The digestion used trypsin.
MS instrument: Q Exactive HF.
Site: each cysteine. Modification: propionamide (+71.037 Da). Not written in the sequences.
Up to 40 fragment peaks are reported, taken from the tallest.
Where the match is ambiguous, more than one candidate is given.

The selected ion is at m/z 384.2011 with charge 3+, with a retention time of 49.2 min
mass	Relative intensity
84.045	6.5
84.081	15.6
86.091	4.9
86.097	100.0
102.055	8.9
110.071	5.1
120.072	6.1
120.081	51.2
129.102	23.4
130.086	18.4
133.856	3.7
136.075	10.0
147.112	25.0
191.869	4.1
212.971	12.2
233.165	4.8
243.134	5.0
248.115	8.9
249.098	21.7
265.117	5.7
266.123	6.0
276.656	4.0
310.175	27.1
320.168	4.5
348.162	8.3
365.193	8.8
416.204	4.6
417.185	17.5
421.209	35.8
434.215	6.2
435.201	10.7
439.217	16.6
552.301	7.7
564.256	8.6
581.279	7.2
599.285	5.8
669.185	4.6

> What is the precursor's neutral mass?
Multiplying (m/z − 1.00728) by 3 gives a neutral mass of 1149.581 Da.

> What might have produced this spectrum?
QHVSFIEYK
Conf.: 99%

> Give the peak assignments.
y1 +K: 147.112
y2 +Y: 310.175
y3 +E: 439.217
y4 +I: 552.301
y4++: 276.656
b2 +QH: 266.123
b3 +V: 365.193
b5 +SF: 599.285
b7++ +IE: 421.209
y1-H2O: 129.102
y1-NH3: 130.086
b2-H2O: 248.115
b2-NH3: 249.098
b3-NH3: 348.162
b4-H2O: 434.215
b4-NH3: 435.201
b5-H2O: 581.279
internal-IE: 243.134
Imm-E-H2O: 84.045
Imm-K-NH3: 84.081
Imm-L/I: 86.097
Imm-E: 102.055
Imm-H: 110.071
Imm-F: 120.081
Imm-Y: 136.075

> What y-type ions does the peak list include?
y1, y2, y3 and y4.

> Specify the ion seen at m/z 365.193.
m/z 365.193: b3, the first 3 residues (QHV), charge 1+.

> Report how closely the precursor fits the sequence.
m/z calculated: 384.2012. Resulting error: -0.3 ppm.

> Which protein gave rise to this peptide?
Mitochondrial import inner membrane translocase subunit Tim21 (TIMM21, A0AAA9U094), residues 176 to 184.